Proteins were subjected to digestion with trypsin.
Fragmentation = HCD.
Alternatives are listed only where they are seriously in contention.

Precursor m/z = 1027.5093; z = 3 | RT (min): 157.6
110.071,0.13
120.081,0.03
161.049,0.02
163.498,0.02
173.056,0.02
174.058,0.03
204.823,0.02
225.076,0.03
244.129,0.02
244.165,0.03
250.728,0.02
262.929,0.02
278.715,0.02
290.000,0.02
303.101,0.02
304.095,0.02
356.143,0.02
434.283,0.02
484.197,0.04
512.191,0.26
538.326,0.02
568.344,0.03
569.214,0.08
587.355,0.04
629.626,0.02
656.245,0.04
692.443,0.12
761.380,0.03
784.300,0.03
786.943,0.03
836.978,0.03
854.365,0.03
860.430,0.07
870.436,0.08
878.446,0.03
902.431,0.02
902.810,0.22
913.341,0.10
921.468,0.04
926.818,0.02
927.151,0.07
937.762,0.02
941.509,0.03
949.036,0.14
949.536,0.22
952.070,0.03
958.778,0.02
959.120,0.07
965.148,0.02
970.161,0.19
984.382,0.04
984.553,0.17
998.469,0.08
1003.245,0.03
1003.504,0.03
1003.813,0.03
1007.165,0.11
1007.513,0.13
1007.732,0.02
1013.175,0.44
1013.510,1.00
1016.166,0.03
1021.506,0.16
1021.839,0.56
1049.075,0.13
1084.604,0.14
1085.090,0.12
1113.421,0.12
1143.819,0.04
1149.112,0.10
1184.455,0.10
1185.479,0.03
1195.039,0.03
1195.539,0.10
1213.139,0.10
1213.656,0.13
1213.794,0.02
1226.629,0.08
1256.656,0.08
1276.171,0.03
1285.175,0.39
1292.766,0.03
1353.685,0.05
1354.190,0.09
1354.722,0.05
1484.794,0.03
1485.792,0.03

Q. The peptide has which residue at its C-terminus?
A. R (arginine).

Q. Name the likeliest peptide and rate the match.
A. [Carbamyl]-EMAHGSQEAEAPGAVAGAAEVPREPPILPR
P(correct): 99%

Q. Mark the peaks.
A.
y6	692.443
y10^2	587.355
y15^2	786.943
y19^2	949.036
y20^2	984.553
y21^2	1049.075
y22^2	1084.604
y23^2	1149.112
y24^2	1213.139
y25^2	1256.656
y26^2	1285.175
y27^2	1353.685
y29^3	970.161
b1	173.056
b2	304.095
b4	512.191
b5	569.214
b6	656.245
b7	784.300
b8	913.341
b9	984.382
b10	1113.421
b11	1184.455
b18^2	854.365
b24^2	1195.039
y14-NH3	1484.794
y26-H2O^2	1276.171
a4	484.197
parent-H2O^3	1021.506
parent-NH3^3	1021.839
immonium H	110.071
y19^2 13C	949.536
y27^2 13C	1354.190
y14-NH3 13C	1485.792